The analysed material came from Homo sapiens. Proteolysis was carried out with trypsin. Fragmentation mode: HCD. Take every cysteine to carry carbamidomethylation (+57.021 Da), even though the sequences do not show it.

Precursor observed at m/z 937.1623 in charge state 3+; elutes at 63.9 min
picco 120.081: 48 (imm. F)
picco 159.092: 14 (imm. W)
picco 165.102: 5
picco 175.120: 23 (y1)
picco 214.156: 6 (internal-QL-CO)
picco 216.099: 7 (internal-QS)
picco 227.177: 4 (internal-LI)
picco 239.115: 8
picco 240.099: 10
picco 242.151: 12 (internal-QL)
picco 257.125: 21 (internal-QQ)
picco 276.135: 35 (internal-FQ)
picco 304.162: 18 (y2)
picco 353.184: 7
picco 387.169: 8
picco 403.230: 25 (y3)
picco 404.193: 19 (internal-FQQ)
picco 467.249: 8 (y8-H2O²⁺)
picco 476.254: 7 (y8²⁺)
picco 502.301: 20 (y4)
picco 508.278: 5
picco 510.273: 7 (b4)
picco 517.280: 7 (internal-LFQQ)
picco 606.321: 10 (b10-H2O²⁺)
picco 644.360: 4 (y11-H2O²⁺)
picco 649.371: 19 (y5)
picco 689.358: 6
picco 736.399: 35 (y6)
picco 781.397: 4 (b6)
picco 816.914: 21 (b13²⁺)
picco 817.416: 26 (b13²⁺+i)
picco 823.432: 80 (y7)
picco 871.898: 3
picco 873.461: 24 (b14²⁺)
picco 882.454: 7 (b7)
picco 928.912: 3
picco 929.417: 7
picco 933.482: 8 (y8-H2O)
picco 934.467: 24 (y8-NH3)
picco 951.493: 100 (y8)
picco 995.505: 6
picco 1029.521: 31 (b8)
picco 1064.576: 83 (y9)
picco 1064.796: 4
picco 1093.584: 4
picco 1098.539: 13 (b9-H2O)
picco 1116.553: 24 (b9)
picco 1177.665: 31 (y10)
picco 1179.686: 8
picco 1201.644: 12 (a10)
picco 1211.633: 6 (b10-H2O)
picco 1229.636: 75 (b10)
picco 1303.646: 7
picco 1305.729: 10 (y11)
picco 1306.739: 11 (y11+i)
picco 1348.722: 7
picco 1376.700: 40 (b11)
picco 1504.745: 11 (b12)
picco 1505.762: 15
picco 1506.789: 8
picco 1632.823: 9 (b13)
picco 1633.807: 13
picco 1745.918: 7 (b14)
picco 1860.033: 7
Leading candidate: (-17.03)-QVLWDRTFSLFQQLIQSSFVVER (almost certain)
Mods: cyclisation to pyroglutamate on the N-terminus | Elemental formula: C131H197N33O36 | Monoisotopic mass: 2808.4599 Da | Precursor error: +1.8 ppm | Source protein: Signal transducer and activator of transcription 1-alpha/beta (STAT1, P42224) | Protein positions: 299-321 | Species: Homo sapiens | Precursor neutral mass: 2808.465 Da | Stretches of unproven order: Q1-W4, D5-R6